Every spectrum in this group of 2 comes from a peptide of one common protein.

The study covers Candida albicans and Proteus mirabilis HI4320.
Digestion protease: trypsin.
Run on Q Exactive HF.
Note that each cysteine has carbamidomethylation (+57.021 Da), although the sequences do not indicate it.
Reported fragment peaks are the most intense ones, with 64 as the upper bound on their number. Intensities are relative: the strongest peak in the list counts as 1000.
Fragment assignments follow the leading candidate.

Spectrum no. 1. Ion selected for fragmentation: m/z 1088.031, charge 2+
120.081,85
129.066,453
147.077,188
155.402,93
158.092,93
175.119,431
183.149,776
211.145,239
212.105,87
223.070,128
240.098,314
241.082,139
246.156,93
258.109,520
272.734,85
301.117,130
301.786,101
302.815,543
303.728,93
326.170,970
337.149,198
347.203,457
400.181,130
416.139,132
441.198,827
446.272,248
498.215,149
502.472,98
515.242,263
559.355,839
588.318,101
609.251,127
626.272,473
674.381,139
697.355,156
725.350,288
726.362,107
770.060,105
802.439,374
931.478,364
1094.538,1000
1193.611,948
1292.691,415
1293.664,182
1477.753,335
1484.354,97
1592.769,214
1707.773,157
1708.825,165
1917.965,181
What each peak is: 1094.538 y9 | 326.170 int. PLD | 1193.611 y10 | 559.355 y5 | 441.198 int. PLDD | 183.149 int. PL-CO | 258.109 b2 | 347.203 y3 | 175.119 y1 | 1292.691 y11 | 802.439 y7 | 931.478 y8 | 1477.753 y13 | 240.098 b2-H2O | 446.272 y4 | 211.145 int. PL | 1592.769 y14 | 337.149 b3-H2O | 1917.965 y17 | 498.215 int. PLDDG | 674.381 y6 | 241.082 b2-NH3 | 416.139 int. DDGQ | 400.181 int. DGQV | 158.092 y1-NH3 | 246.156 y2
Proposed sequence: EQPLDDGQVVYEQDLVTAR
Conf.: very strong, 99%

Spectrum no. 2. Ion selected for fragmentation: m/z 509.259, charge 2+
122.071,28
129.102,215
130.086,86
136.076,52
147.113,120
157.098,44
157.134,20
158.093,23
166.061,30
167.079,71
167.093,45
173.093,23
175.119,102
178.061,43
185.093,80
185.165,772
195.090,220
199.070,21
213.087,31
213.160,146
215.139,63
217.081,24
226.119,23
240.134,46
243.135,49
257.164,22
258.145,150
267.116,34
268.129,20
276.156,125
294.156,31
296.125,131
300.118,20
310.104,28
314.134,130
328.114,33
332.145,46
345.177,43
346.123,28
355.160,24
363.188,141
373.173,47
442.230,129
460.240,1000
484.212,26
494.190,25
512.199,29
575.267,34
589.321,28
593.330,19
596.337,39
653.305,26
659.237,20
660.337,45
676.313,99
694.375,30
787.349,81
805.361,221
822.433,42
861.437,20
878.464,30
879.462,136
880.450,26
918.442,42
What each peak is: 460.240 y4 | 185.165 a2 | 805.361 y7 | 129.102 y1-H2O | 258.145 y2-H2O | 213.160 b2 | 363.188 y3 | 296.125 int. TDP-H2O | 314.134 int. TDP | 442.230 y4-H2O | 276.156 y2 | 147.113 y1 | 676.313 y6 | 130.086 y1-NH3 | 787.349 y7-H2O | 185.093 int. PS | 215.139 int. IE-CO | 243.135 int. IE | 157.098 int. PS-CO | 345.177 y3-H2O | 918.442 y8 | 575.267 y5 | 328.114 int. ETD-H2O | 213.087 int. DP | 346.123 int. ETD | 217.081 int. TD | 199.070 int. TD-H2O | 300.118 int. DPS
Proposed sequence: VIETDPSEK
Conf.: very strong, 99%

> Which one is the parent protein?
ATP-binding protein Uup (uup, B4EVC7, Proteus mirabilis).

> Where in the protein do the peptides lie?
EQPLDDGQVVYEQDLVTAR (52-70), VIETDPSEK (107-115).

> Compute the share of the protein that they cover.
Covered: 28 of 643 residues = 4%.